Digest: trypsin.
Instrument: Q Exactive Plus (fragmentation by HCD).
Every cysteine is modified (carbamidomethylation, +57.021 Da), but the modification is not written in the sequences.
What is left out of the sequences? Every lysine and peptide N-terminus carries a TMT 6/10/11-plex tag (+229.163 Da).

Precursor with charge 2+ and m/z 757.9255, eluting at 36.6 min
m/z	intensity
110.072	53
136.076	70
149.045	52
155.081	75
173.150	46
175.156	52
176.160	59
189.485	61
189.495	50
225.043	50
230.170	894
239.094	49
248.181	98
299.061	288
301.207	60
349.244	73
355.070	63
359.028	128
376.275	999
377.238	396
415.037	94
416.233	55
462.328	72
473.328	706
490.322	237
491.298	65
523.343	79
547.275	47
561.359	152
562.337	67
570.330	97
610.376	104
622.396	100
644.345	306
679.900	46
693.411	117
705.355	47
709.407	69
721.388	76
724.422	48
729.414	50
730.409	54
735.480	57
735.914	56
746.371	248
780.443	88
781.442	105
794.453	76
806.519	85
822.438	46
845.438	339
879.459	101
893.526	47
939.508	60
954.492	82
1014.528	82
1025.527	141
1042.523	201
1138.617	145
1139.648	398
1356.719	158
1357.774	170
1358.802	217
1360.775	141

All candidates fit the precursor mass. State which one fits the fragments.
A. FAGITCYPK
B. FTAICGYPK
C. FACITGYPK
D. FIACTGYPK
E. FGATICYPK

Option D: FIACTGYPK.

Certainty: 99%
What each peak is: y1 at 376.28; tag ion at 230.17; y2 at 473.33; b1 at 377.24; b2 at 490.32; b7 at 1042.52; b3 at 561.36; y8 at 1138.62; y7 at 1025.53; y4 at 693.41; b6 at 879.46; a7 at 1014.53; y6 at 954.49; b4 at 721.39; y5 at 794.45; a1 at 349.24; a2 at 462.33; imm(Y) at 136.08; b5 at 822.44